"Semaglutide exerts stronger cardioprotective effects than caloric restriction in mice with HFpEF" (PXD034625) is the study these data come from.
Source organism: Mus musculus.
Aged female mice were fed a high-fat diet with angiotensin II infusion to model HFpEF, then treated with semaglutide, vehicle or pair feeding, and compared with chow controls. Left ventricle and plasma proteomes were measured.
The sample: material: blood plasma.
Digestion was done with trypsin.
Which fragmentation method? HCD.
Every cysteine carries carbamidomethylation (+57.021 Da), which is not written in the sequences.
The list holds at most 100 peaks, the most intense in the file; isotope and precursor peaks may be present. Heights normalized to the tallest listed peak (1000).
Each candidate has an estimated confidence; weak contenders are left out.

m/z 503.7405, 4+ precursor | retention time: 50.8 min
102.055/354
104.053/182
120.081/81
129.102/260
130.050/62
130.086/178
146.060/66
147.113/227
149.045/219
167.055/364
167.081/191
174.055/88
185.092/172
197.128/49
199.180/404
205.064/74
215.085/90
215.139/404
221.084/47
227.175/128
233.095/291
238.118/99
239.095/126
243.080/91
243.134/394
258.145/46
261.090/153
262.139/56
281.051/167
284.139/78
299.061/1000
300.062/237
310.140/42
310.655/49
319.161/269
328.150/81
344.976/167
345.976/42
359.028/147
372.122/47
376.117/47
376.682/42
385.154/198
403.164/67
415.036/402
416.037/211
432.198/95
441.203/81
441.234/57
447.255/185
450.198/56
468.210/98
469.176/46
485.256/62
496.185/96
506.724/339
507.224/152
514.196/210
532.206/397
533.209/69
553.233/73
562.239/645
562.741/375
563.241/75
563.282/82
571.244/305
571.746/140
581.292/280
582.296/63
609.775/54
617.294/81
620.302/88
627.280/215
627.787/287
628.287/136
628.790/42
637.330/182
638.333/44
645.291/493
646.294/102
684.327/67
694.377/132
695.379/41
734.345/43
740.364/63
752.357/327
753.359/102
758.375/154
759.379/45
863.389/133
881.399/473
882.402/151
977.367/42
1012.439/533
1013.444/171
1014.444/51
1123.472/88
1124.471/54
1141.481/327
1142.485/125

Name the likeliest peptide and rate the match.
- M[Oxidation]GPTELLIEMEDW[Trp->Kynurenin]KGDK [fairly high, 90%]

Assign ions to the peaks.
147.113 (y1 +K), 262.139 (y2 +D), 319.161 (y3 +G), 447.255 (y4 +K), 637.330 (y5 +W[Trp->Kynurenin]), 752.357 (y6 +D), 376.682 (y6++), 881.399 (y7 +E), 441.203 (y7++), 1012.439 (y8 +M), 506.724 (y8++), 1141.481 (y9 +E), 571.244 (y9++), 627.787 (y10++ +I), 684.327 (y11++ +L), 205.064 (b2 +M[Oxidation]G), 403.164 (b4 +PT), 532.206 (b5 +E), 645.291 (b6 +L), 758.375 (b7 +L), 129.102 (y1-H2O), 130.086 (y1-NH3), 620.302 (y5-NH3), 310.655 (y5-NH3++), 734.345 (y6-H2O), 863.389 (y7-H2O), 432.198 (y7-H2O++), 1123.472 (y9-H2O), 562.239 (y9-H2O++), 238.118 (b3-CH4SO), 385.154 (b4-H2O), 468.210 (b5-CH4SO), 514.196 (b5-H2O), 581.292 (b6-CH4SO), 627.280 (b6-H2O), 694.377 (b7-CH4SO), 740.364 (b7-H2O), 617.294 (a6), 199.180 (int LL-CO), 215.139 (int EL-CO), 227.175 (int LL), 233.095 (int EM-CO), 243.080 (int EM-H2O), 243.134 (int EL), 261.090 (int EM), 310.140 (int PTE-H2O), 328.150 (int PTE), 376.117 (int MED), 441.234 (int PTEL), 563.241 (int EDW[Trp->Kynurenin]K), 102.055 (imm. E), 104.053 (imm. M), 507.224 (y8++ isotope), 533.209 (b5 isotope), 562.741 (y9-H2O++ isotope), 571.746 (y9++ isotope), 582.296 (b6-CH4SO isotope), 628.287 (y10++ isotope), 628.790 (y10++ 2nd isotope), 638.333 (y5 isotope), 646.294 (b6 isotope), 695.379 (b7-CH4SO isotope), 753.359 (y6 isotope), 759.379 (b7 isotope), 882.402 (y7 isotope), 1013.444 (y8 isotope), 1014.444 (y8 2nd isotope), 1124.471 (y9-H2O isotope), 1142.485 (y9 isotope)

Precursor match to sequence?
Referenced to the computed m/z of 503.7392, the error is +2.5 ppm.